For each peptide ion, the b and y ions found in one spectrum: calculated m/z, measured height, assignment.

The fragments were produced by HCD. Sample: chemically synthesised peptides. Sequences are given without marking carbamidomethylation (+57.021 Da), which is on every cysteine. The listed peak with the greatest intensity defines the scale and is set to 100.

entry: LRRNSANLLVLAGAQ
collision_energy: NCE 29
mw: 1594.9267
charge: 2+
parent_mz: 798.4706
MZ: [147.0764,218.1135,275.1350,346.1721,459.2562,463.2700,519.8120,540.3365,569.3462,625.8882,661.4068,689.9175,725.4361,1038.6167,1137.6851]
abundance: [100,20,14,15,12,10,29,7,55,72,59,60,85,8,8]
label: ["y1","y2","y3","y4","y5","b8^2","b9^2","b4","b10^2","b11^2","b12^2","b13^2","b14^2","b9","b10"]

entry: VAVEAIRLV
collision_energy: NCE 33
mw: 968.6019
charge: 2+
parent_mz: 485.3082
MZ: [118.0863,171.1128,231.1703,270.1812,286.2000,350.7213,387.2714,399.2238,400.2554,426.7687,500.3555,571.3926,583.3450,700.4352,739.4461,799.5036,852.5302,870.5407]
abundance: [2,52,2,6,1,1,9,1,1,1,16,68,2,100,2,65,2,36]
label: ["y1","b2","y2","b3","y5^2","y6^2","y3","b4","y7^2","b8^2","y4","y5","b6","y6","b7","y7","b8","y8"]

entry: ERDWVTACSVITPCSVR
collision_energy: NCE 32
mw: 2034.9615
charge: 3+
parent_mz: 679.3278
MZ: [175.1190,261.1287,274.1874,309.6550,360.1789,394.1903,401.1779,429.7089,521.2501,587.2573,618.3028,686.3256,719.3505,787.3734,818.4027,832.4346,858.4105,931.5030,1018.5350,1105.4731,1178.5657,1204.5415]
abundance: [35,4,5,27,9,6,5,6,9,5,76,25,70,22,24,100,29,15,16,19,6,18]
label: ["y1","y4^2","y2","y5^2","y6^2","b6^2","b3","b7^2","y4","b4","y5","b5","y6","b6","y14^2","y7","b7","y8","y9","b9","y10","b10"]

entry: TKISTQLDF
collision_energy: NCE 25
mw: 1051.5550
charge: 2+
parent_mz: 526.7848
MZ: [166.0863,230.1499,281.1132,330.1898,343.2340,386.7318,394.1973,430.2660,444.2453,522.2559,531.3137,623.3035,659.3723,710.3356,772.4564,823.4196,887.4833,951.5146]
abundance: [91,44,88,7,17,4,11,8,30,7,9,10,40,5,74,31,100,4]
label: ["y1","b2","y2","b6^2","b3","b7^2","y3","b4","b8^2","y4","b5","y5","b6","y6","b7","y7","b8","y8"]